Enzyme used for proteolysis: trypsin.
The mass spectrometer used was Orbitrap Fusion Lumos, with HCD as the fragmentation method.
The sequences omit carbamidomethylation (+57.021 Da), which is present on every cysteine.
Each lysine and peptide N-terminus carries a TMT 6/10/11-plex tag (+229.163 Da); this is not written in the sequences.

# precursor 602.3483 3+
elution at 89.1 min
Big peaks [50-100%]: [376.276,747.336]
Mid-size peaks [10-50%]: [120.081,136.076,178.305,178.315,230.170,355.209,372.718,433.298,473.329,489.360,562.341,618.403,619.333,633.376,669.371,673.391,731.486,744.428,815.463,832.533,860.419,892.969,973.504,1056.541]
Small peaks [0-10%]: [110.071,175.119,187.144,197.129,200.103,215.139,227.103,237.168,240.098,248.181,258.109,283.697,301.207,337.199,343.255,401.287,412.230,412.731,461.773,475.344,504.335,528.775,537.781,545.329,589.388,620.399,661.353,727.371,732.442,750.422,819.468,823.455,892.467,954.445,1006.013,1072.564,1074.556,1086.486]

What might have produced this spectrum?
GEDSEILTLELK 99%

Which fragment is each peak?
[(230.170, "tag ion"), (376.276, "y1"), (489.360, "y2"), (618.403, "y3"), (731.486, "y4"), (747.336, "b5"), (832.533, "y5"), (860.419, "b6"), (973.504, "b7"), (1056.541, "b8-H2O"), (1074.556, "b8")]

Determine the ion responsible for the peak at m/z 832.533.
m/z 832.533 is due to y5, that is, the last 5 residues (TLELK), charge 1+.

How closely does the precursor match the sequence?
By calculation the m/z is 602.3485, which means an error of -0.3 ppm.

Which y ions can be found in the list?
y1, y2, y3, y4 and y5.

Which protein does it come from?
Protein SUPPRESSOR OF QUENCHING 1, chloroplastic (SOQ1, Q8VZ10), residues 889 to 900; it is shared, with other genes numbering 4.